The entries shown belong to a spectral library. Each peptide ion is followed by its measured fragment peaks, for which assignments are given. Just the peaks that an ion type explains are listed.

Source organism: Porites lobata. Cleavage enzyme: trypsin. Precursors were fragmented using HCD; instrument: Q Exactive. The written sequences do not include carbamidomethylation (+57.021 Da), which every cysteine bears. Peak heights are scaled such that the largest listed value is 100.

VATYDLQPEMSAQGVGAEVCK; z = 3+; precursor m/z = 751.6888
    171.1127=19 b2
    199.1077=21 internal PE-CO
    200.1030=8 internal AQ
    201.1234=17 internal DL-CO
    227.1025=49 internal PE
    228.1340=8 internal VGA
    229.1183=13 internal DL
    242.1499=11 internal LQ
    254.1496=10 b3-H2O
    258.1085=11 internal GAE
    272.1601=13 b3
    279.0978=7 internal YD
    307.1433=63 y2
    357.1769=13 internal DLQ
    358.1426=19 internal PEM
    380.1450=21 internal TYD
    406.2117=27 y3
    445.1747=11 internal PEMS
    451.1830=8 internal ATYD
    465.2307=16 y9-H2O++
    532.2399=12 b5-H2O
    535.2543=18 y4
    550.2501=14 b5
    606.2911=16 y5
    644.2706=19 internal PEMSAQ
    645.3236=15 b6-H2O
    663.3118=100 y6
    731.8364=23 y14++
    762.3810=23 y7
    773.3823=33 b7-H2O
    791.3929=38 b7
    819.4023=93 y8
    930.4349=36 y9-NH3
    947.4617=17 y9
    1000.4683=25 b9-NH3
    1017.4921=10 b9
    1018.4960=18 y10
    1105.5295=18 y11
    1236.5720=15 y12
    1462.6677=10 y14
Match probability: 0.99

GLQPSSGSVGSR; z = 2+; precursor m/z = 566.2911
    84.0451=26 Q-NH3 immonium
    86.0971=29 L/I immonium
    101.0714=89 Q immonium
    143.1180=48 a2
    158.0926=3 y1-NH3
    171.1129=34 b2
    175.1190=22 y1
    185.0922=4 internal PS
    271.1765=5 a3
    299.1714=13 b3
    319.1734=6 y3
    417.2094=15 y9++
    472.2334=28 y10-H2O++
    505.2733=3 y5
    562.2946=8 y6
    649.3268=7 y7
    736.3588=10 y8
    833.4113=100 y9
    944.4417=3 y10-NH3
Match probability: 0.99